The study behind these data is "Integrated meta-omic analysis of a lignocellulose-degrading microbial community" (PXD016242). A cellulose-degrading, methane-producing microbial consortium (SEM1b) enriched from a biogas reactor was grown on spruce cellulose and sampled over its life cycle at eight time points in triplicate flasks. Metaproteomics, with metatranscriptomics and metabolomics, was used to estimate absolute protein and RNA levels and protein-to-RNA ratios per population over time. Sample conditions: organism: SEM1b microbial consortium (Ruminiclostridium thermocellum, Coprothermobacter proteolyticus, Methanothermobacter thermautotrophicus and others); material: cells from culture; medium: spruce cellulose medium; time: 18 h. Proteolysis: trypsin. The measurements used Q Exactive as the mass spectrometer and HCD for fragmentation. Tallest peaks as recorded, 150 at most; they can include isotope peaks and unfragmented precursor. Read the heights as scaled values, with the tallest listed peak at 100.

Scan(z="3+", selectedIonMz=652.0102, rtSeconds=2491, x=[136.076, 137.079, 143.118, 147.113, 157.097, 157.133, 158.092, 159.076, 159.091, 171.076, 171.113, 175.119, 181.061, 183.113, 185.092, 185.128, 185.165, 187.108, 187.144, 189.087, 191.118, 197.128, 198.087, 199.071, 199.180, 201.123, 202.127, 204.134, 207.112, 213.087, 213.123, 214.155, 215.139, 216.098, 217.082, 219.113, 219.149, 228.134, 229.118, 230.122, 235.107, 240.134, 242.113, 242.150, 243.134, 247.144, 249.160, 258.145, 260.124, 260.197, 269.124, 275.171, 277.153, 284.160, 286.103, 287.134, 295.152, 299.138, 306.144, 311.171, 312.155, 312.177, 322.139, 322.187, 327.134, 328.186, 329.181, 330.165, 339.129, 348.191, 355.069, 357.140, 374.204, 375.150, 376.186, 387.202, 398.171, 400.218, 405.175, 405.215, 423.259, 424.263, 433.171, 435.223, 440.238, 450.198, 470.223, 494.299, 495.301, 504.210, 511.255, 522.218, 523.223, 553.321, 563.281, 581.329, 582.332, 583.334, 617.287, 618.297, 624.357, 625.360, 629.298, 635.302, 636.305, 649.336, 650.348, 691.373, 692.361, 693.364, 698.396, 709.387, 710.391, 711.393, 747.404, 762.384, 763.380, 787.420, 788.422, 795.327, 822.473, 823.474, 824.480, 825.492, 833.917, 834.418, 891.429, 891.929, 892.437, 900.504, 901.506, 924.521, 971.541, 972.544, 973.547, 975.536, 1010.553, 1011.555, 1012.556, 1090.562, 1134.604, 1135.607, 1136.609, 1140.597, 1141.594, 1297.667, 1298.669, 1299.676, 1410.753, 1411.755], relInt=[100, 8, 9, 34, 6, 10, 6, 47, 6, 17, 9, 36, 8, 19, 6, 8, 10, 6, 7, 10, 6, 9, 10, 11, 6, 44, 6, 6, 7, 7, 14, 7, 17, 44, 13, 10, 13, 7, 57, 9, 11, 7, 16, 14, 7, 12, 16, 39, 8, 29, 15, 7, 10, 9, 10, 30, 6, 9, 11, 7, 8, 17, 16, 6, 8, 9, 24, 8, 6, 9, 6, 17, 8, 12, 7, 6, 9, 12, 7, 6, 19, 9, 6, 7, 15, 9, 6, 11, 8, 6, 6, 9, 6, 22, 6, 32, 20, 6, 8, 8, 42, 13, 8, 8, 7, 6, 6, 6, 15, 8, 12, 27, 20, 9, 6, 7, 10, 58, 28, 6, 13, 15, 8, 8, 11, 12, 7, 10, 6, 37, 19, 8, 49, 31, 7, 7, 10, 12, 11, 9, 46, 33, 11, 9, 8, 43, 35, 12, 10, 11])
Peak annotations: imm Y 136.076, y6 787.420, y8 971.541, b2 159.076, y9 1134.604, y10 1297.667, y5 624.357, b3 258.145, y7 900.504, y1 175.119, y10 M+1 1298.669, y9 M+1 1135.607, y8 M+1 972.544, int. ASQ 287.134, y6 M+1 788.422, b4 329.181, y4 553.321, y7 M+1 901.506, y2 312.177, y3 440.238, int. ASQ-18 269.124, y5 M+1 625.360, int. ASQI 400.218, y10 M+2 1299.676, y11 M+1 1411.755, y9 M+2 1136.609, y11 1410.753, int. YAL 348.191, int. YYA 398.171, imm Y M+1 137.079, y8 M+2 973.547, int. GVA 228.134, b3-18 240.134, b4-18 311.171, int. IYYA 511.255, int. QIY 405.215, y10^2 649.336, y1-17 158.092, y2-17 295.152
Rank 1: TGVASQIYYALYALQHR
Reliability: almost certain, 99%
Chemical formula: C90H136N24O25; Intensity explained: 42%; Bond coverage: 14 of 16; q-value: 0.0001; Protein match: Amidophosphoribosyltransferase (purF, O26742); Taxon: Methanothermobacter thermautotrophicus; Residues the ladder does not order: T1-G2, S5-Q6